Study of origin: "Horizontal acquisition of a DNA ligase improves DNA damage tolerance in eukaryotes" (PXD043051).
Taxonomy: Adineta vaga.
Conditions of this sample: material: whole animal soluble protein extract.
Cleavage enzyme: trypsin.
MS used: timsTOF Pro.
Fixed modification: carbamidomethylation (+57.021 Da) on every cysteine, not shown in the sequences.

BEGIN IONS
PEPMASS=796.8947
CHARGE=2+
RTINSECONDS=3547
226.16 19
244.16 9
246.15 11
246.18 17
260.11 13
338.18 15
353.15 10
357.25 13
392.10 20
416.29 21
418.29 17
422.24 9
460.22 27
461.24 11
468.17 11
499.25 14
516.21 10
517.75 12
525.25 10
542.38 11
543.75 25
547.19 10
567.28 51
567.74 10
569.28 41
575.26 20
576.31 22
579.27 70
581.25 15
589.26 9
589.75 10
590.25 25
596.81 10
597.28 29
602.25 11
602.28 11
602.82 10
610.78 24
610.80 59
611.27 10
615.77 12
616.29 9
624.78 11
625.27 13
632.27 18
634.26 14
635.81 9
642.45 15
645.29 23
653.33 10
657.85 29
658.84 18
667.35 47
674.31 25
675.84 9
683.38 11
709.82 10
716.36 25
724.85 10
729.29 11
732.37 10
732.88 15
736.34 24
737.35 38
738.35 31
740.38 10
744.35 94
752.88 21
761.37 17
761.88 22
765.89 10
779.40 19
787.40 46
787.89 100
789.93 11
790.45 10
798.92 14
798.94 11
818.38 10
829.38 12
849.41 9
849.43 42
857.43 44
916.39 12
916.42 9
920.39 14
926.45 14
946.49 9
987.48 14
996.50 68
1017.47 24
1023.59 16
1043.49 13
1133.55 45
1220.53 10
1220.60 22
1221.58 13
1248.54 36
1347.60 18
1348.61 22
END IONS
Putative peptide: AGMLSHFLCCAVVK (prob. 0.99)
Modified residues: only the fixed ones; Molecular formula: C69H113N19O18S3; Share of listed intensity explained: 55%; Cleavages seen: 12 of 13
Peaks accounted for: y2 = 246.18 | b3 = 260.11 | internal LSH = 338.18 | internal CCA = 392.10 | y4 = 416.29 | b5 = 460.22 | y9++ = 567.28 | a6 = 569.28 | y5 = 576.31 | b6-H2O = 579.27 | b6 = 597.28 | y10-NH3++ = 602.28 | y10++ = 610.80 | b11-H2O++ = 615.77 | b11++ = 624.78 | b11++ isotope = 625.27 | y11-NH3++ = 658.84 | y11++ = 667.35 | b12++ = 674.31 | a7 = 716.36 | y12++ = 732.88 | y6 = 736.34 | b7 = 744.35 | y13++ = 761.37 | y13++ isotope = 761.88 | parent-H2O++ = 787.89 | y7 = 849.43 | b8 = 857.43 | y8 = 996.50 | b9 = 1017.47 | y9 = 1133.55 | y10 = 1220.60 | b11 = 1248.54 | b12 = 1347.60 | b12 isotope = 1348.61